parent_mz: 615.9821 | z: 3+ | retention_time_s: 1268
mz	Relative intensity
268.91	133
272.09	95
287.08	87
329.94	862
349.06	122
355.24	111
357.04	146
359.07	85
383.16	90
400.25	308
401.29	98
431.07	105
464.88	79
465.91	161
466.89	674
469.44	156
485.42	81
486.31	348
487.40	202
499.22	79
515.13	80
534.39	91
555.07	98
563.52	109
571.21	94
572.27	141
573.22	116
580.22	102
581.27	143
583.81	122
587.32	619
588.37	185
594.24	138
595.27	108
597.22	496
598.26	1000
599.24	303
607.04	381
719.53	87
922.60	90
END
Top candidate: unidentified

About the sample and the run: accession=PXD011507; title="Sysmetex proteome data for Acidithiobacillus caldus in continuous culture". Taxonomy: Acidithiobacillus caldus. Sample details: strain: DSM 8584; genome: GCF_000175575.2; setting: axenic continuous culture, 38 °C; medium: Mackintosh basal salt medium with 5 mM potassium tetrathionate, pH 2.0. Proteins were digested with trypsin. Spectra from LTQ Orbitrap Elite, fragmentation method CID. Fragment masses are of low resolution, good to about 0.5 m/z.